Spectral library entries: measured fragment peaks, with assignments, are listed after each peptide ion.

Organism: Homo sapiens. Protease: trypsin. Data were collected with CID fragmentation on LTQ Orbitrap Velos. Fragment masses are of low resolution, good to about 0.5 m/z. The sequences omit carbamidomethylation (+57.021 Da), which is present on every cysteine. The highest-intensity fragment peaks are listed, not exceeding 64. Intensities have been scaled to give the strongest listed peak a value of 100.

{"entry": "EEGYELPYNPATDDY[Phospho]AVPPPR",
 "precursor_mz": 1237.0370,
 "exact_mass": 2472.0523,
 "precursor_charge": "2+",
 "mz_values": [369.32, 433.22, 461.18, 466.33, 467.32, 565.43, 590.30, 693.35, 703.25, 704.33, 721.36, 722.37, 877.25, 878.06, 879.52, 880.49, 913.42, 933.75, 934.65, 981.52, 982.54, 994.50, 995.53, 1077.62, 1078.57, 1079.55, 1095.63, 1096.53, 1109.61, 1110.58, 1188.53, 1210.62, 1263.63, 1270.60, 1280.74, 1281.65, 1282.62, 1287.54, 1288.53, 1360.70, 1361.72, 1378.70, 1379.71, 1380.70, 1400.74, 1475.78, 1492.71, 1493.76, 1494.78, 1654.93, 1655.94, 1656.85, 1734.90, 1735.89, 1752.90, 1753.91, 1754.88, 1865.99, 1867.03, 1972.91, 1989.37, 1990.00, 1990.93, 1991.90],
 "intensity_values": [3, 3, 5, 100, 22, 3, 5, 4, 5, 3, 8, 4, 9, 3, 8, 3, 5, 13, 3, 3, 4, 13, 6, 5, 9, 4, 10, 6, 11, 5, 3, 7, 3, 3, 4, 9, 5, 8, 6, 8, 5, 88, 63, 18, 3, 3, 18, 14, 4, 4, 7, 4, 4, 4, 80, 71, 31, 4, 3, 3, 4, 9, 14, 7],
 "ion": ["y3", "", "b4-H2O", "y4", "y4 iso1", "y5", "b5-H2O", "a6", "b6-H2O", "", "b6", "b6 iso1", "y15 2+", "", "y7", "y7 iso1", "", "y16 2+", "", "b8", "", "y8", "y8 iso1", "b9-H2O", "b9-NH3", "", "b9", "b9 iso1", "y9", "y9 iso1", "", "y10", "", "", "", "y11", "y11 iso1", "", "", "y12-H2O", "", "y12", "y12 iso1", "", "", "y13-NH3", "y13", "y13 iso1", "", "", "y14", "y14 iso1", "y15-H2O", "", "y15", "y15 iso1", "", "y16", "y16 iso1", "", "", "b17-H2O", "b17-NH3", "b17-NH3 iso1"]}
Est. probability: 99%